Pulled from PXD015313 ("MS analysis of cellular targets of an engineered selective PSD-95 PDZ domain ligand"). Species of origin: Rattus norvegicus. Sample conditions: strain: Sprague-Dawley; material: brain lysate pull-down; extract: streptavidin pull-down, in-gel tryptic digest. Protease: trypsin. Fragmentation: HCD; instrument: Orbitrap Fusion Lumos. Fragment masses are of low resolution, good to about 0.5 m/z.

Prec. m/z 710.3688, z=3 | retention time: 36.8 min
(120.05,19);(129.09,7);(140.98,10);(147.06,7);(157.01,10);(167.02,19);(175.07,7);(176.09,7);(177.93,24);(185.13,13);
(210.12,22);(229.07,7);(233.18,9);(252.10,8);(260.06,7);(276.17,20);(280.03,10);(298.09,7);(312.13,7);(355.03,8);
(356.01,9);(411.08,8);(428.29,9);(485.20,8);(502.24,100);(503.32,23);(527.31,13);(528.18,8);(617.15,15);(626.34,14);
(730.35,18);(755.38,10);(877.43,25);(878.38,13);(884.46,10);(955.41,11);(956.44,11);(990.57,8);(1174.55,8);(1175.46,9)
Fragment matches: imm F (120.05) | y1-18 (157.01) | y1 (175.07) | y4^2 (252.10) | y2 (276.17) | b3-17 (411.08) | b3 (428.29) | y4-17 (485.20) | y4 (502.24) | y4 M+1 (503.32) | b4 (527.31) | y5 (617.15) | b5 (626.34) | y6 (730.35) | b6 (755.38) | y7 (877.43) | y7 M+1 (878.38) | b7 (884.46) | b8 (955.41) | y8 (990.57) | y10 (1174.55)
Best hit: (cam)-NQKVVEEAPSIFLDPETR (medium) / NQK(cam)VVEEAPSIFLDPETR (very low)
The fragments leave the site open.
Precursor neutral mass: 2128.085 Da